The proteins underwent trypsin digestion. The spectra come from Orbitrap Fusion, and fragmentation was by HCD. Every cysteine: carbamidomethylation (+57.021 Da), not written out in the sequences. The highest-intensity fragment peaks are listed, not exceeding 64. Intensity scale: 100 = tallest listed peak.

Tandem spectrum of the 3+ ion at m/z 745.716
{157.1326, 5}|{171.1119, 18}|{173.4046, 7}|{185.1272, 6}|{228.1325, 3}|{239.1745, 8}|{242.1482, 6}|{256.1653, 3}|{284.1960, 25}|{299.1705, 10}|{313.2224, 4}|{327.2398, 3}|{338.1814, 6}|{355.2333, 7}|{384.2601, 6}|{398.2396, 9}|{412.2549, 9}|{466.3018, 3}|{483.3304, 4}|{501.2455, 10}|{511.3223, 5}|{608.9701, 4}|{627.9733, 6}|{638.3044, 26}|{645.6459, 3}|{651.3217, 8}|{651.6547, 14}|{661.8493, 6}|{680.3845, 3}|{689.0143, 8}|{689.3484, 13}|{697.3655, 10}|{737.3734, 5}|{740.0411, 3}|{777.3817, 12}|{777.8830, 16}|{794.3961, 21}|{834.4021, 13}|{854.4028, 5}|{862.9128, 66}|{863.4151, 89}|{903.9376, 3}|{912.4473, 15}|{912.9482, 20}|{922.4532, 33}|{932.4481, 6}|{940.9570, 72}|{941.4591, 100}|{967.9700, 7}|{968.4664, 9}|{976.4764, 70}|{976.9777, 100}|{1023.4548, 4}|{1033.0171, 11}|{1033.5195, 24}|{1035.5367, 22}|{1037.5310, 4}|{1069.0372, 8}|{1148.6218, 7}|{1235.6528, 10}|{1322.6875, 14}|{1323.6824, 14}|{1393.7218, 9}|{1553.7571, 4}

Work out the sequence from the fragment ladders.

With m/z 745.716 and charge 3+, the precursor has a neutral mass of 2234.126 Da.

From the C-terminus, the y series, with water plus one proton (19.018) as its origin:
y2 338.1814: +319.1636 = a gap that could be R + Y
y3 501.2455: +163.0641 = Y
y4 638.3044: +137.0589 = H
y5 737.3734: +99.0690 = V
y6 794.3961: +57.0227 = G
y7 922.4532: +128.0571 = Q
y8 1035.5367: +113.0835 = L/I
y9 1148.6218: +113.0851 = L/I
y10 1235.6528: +87.0310 = S
y11 1322.6875: +87.0347 = S
y12 1393.7218: +71.0343 = A
y13 1553.7571: +160.0353 = C(+57.02)
Interval from the last y ion to the full peptide (MH+): 681.38 = an unread stretch

Start at 1.007 (a proton) and follow the b series from the N-terminus:
b2 171.1119: +170.1046 = a gap that could be A + V, or G + L/I
b3 284.1960: +113.0841 = L/I
b4 355.2333: +71.0373 = A
b5 412.2549: +57.0216 = G
b6 511.3223: +99.0674 = V

Across the two ladders, b 511.3223 to the complement of y 1553.7571: 171.06 = a gap that could be G + N

So far the sequence reads <170.1046>LAGV<171.06>CASSLLQGVHY<319.1636>, with masses in place of the unread parts. Leu and Ile weigh the same, so both are written L.

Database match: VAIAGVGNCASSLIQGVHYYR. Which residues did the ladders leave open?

170.1046 Da is VA, whose residues add up to 170.106.
171.06 Da is GN, whose residues add up to 171.064.
319.1636 Da is YR, whose residues add up to 319.164.
The peptide's calculated mass is 2234.127 Da.

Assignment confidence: 99%
Interpreted peaks: {"157.1326": "AI-CO internal", "171.1119": "b2", "185.1272": "AI internal", "228.1325": "AGV internal", "242.1482": "IQ internal", "256.1653": "AIA internal", "284.1960": "b3", "299.1705": "IQG internal", "327.2398": "a4", "338.1814": "y2", "355.2333": "b4", "384.2601": "a5", "398.2396": "IQGV internal", "412.2549": "b5", "483.3304": "a6", "501.2455": "y3", "511.3223": "b6", "638.3044": "y4", "651.3217": "y18(3+)", "651.6547": "y18(3+) iso1", "661.8493": "y11(2+)", "689.0143": "y19(3+)", "689.3484": "y19(3+) iso1", "697.3655": "y12(2+)", "737.3734": "y5", "740.0411": "parent-NH3(3+)", "777.3817": "y13(2+)", "777.8830": "y13(2+) iso1", "794.3961": "y6", "834.4021": "y14(2+)", "854.4028": "y15-NH3(2+)", "862.9128": "y15(2+)", "863.4151": "y15(2+) iso1", "903.9376": "y16-NH3(2+)", "912.4473": "y16(2+)", "912.9482": "y16(2+) iso1", "922.4532": "y7", "932.4481": "y17-NH3(2+)", "940.9570": "y17(2+)", "941.4591": "y17(2+) iso1", "967.9700": "y18-NH3(2+)", "968.4664": "y18-NH3(2+) iso1", "976.4764": "y18(2+)", "976.9777": "y18(2+) iso1", "1033.0171": "y19(2+)", "1033.5195": "y19(2+) iso1", "1035.5367": "y8", "1148.6218": "y9", "1235.6528": "y10", "1322.6875": "y11", "1323.6824": "y11 iso1", "1393.7218": "y12", "1553.7571": "y13"}